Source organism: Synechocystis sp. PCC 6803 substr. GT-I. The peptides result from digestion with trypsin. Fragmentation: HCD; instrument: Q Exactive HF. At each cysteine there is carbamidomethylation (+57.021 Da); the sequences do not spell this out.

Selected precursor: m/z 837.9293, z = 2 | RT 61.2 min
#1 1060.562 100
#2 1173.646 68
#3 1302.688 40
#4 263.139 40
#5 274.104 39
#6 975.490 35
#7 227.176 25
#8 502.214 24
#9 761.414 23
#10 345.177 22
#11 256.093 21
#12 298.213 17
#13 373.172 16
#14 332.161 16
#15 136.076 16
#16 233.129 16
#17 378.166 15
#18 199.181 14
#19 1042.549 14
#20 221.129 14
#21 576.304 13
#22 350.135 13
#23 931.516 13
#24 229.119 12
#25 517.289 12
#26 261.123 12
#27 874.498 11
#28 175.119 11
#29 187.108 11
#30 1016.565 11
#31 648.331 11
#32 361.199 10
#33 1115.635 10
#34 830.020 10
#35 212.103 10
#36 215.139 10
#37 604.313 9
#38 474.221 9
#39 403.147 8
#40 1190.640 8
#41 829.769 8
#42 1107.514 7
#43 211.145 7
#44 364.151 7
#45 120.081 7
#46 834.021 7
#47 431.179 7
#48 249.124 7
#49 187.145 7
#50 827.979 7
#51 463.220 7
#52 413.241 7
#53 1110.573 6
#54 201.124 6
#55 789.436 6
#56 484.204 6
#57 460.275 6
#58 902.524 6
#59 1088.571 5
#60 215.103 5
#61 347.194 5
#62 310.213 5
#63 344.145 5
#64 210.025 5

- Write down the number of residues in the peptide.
  15 residues long.

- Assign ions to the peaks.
  175.119 = y1, 361.199 = y2, 517.289 = y4, 648.331 = y5, 761.414 = y6, 874.498 = y7, 931.516 = y8, 1060.562 = y9, 1173.646 = y10, 1302.688 = y11, 274.104 = b3, 373.172 = b4, 502.214 = b5, 256.093 = b3-H2O, 484.204 = b5-H2O, 345.177 = a4, 474.221 = a5, 187.108 = int. DV-CO, 199.181 = int. IL-CO, 201.124 = int. VE-CO, 215.103 = int. DV, 227.176 = int. IL, 229.119 = int. VE, 344.145 = int. DVE, 413.241 = int. IQ[+0.9840]GI, 431.179 = int. SDVE

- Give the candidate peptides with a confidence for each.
  ASDVEIQ[+0.9840]GILMGVWR, probability 0.99

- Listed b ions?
  b3, b4 and b5.